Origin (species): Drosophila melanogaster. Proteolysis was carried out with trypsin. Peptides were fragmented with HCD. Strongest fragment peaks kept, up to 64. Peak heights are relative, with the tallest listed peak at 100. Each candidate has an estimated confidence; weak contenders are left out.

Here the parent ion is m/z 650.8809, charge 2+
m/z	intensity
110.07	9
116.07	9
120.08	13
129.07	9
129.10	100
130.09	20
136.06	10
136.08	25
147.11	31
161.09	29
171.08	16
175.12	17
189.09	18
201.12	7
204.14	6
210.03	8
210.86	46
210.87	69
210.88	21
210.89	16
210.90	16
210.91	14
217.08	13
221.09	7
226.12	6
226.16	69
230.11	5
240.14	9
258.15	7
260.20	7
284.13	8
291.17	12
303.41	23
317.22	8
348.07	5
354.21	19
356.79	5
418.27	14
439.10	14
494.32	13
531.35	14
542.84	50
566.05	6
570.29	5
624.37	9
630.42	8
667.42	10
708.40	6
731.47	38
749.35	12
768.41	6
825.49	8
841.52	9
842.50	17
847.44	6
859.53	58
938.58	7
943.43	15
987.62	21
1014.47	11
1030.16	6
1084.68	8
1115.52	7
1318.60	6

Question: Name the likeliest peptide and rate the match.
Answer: TDPKQTVITGIK, 99%

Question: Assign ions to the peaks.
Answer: y(1) (147.11); y(2) (260.20); y(3) (317.22); y(4) (418.27); y(5) (531.35); y(6) (630.42); y(7) (731.47); y(8) (859.53); y(9) (987.62); y(9)++ (494.32); y(10) (1084.68); y(10)++ (542.84); b(2) (217.08); b(5) (570.29); y(1)-H2O (129.10); y(1)-NH3 (130.09); y(8)-H2O (841.52); y(8)-NH3 (842.50); a(2) (189.09); PKQ internal (354.21); PKQTVI internal (667.42)

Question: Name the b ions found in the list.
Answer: b2 and b5.